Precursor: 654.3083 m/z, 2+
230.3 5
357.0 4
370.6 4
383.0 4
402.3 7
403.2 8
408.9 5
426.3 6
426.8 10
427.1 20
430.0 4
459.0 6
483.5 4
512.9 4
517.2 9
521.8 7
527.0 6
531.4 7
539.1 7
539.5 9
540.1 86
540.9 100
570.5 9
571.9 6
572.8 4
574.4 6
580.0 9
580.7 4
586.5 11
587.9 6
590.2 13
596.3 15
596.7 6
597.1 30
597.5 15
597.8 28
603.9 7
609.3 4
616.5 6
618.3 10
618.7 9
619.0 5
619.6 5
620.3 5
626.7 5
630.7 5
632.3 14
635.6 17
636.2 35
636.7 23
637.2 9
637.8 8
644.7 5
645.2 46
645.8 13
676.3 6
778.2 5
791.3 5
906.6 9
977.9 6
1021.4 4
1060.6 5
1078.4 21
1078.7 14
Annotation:
230.3 → b2
402.3 → b4
403.2 → y3
517.2 → b5
540.1 → y10++
603.9 → y11++
632.3 → b6
645.2 → precursor-H2O++
676.3 → y6
791.3 → y7
906.6 → y8
1021.4 → y9
1060.6 → y10-H2O
1078.4 → y10
Possible identities:
- TKGDDDSEGKQK	0.99
Modifications: none
Error: +1.5 ppm
Intensity explained: 29%
Backbone bonds with an ion: 7 of 11
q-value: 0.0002
Neutral mass: 1306.602 Da

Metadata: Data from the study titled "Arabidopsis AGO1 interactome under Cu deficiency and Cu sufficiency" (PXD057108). This sample is of Arabidopsis thaliana origin. Sample details: strain: Col-0; material: seedlings; time: 12 days growth; extract: Strep-Tactin affinity purification of TST-AGO1 complexes. Digest: trypsin. For these measurements the instrument was Orbitrap Fusion and fragmentation was done by CID. Expect fragment mass errors of up to 0.5 m/z.